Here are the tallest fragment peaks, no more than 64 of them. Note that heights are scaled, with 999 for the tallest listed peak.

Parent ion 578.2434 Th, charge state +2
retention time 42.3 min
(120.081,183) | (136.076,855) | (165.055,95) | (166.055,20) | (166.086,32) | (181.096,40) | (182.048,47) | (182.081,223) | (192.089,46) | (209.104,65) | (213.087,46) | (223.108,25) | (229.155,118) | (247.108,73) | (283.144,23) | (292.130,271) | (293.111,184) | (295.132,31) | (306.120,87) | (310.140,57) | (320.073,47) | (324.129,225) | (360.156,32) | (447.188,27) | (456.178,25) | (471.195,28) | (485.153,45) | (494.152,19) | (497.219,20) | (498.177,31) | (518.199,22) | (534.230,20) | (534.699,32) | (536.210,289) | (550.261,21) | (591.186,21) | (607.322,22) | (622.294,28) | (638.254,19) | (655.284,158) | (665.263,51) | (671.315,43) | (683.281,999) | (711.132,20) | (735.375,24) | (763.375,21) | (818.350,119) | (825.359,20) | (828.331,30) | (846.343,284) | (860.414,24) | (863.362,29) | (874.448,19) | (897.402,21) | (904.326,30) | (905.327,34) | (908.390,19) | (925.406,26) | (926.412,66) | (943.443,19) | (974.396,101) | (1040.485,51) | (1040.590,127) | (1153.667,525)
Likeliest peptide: HADPDFYQY
Match confidence: high, 99%
PTMs: none | Elemental formula: C54H66N12O17 | Theoretical neutral mass: 1154.4669 Da | Bonds covered: 6 of 8 | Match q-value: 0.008 | From protein: TBC1 domain family member 25 (TBC1D25, Q3MII6) | Taxon: Homo sapiens | Measured neutral mass: 1154.472 Da
Assignments: 683.281: b6, 136.076: Imm-Y, 536.210: b5, 846.343: b7, 292.130: y2-H2O, 324.129: b3, 182.081: y1, 293.111: y2-NH3, 120.081: Imm-F, 655.284: a6, 818.350: a7, 974.396: b8, 306.120: b3-H2O, 209.104: b2, 310.140: y2, 665.263: b6-H2O, 213.087: internal DP, 360.156: internal PDF, 828.331: b7-H2O, 456.178: y3-NH3, 518.199: b5-H2O

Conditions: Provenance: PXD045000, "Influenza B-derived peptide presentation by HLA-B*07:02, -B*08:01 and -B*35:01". The biological source of the sample is Homo sapiens. Keep in mind that nobody digested this sample with a protease before measuring it. Measurements were performed with Q Exactive as the instrument.